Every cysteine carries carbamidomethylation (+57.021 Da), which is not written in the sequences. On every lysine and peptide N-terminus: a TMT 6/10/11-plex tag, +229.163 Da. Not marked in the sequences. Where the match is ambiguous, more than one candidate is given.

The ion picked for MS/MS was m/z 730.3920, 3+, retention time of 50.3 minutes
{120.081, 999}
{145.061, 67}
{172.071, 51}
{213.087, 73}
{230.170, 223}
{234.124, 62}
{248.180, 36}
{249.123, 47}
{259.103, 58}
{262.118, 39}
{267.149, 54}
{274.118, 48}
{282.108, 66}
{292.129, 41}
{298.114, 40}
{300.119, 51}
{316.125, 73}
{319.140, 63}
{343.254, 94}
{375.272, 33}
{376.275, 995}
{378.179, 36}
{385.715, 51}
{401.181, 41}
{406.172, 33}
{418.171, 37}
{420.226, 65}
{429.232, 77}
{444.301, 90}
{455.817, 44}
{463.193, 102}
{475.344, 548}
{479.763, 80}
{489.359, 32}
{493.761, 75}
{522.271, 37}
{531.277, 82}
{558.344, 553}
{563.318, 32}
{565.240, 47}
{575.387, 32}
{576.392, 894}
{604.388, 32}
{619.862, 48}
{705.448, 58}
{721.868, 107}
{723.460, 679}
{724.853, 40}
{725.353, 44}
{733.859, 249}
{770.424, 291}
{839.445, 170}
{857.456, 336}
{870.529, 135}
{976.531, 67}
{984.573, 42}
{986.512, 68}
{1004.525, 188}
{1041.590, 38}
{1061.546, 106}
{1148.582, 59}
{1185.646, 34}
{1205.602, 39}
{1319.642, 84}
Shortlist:
1) LTNPDSFGSGNFFTVK - secure, 99%
Modifications: only the fixed ones
Formula: C95[13C]8H155N21[15N]2O29
Theoretical neutral mass: 2188.1570 Da
Share of listed intensity explained: 83%
Backbone bonds with an ion: 14 of 15
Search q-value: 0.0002
Measured neutral mass: 2188.154 Da
Peak identities: 120.08 immonium F, 145.06 internal GS, 172.07 internal GN, 213.09 internal PD, 230.17 cleaved tag, 234.12 internal NF-CO, 249.12 internal FT, 259.10 internal SGN, 262.12 internal NF, 274.12 internal SFG-H2O, 282.11 internal PDS-H2O, 292.13 internal SFG, 300.12 internal PDS, 316.13 internal GSGN, 319.14 internal GNF, 343.25 b1, 376.28 y1, 406.17 internal SGNF, 444.30 b2, 475.34 y2, 558.34 b3, 576.39 y3, 705.45 y4-H2O, 723.46 y4, 770.42 b5, 839.45 b6-H2O, 857.46 b6, 870.53 y5, 976.53 a7, 984.57 y6, 986.51 b7-H2O, 1004.53 b7, 1041.59 y7, 1061.55 b8, 1148.58 b9, 1185.65 y9, 1205.60 b10, 1319.64 b11

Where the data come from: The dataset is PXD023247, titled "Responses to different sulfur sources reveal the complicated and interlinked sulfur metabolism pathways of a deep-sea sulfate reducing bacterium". Sample organism: Oceanidesulfovibrio marinus. Recorded for this sample: run type: fraction series; strain: CS1; material: cells. For digestion, trypsin was used. Instrument: Q Exactive Plus; fragmentation: HCD.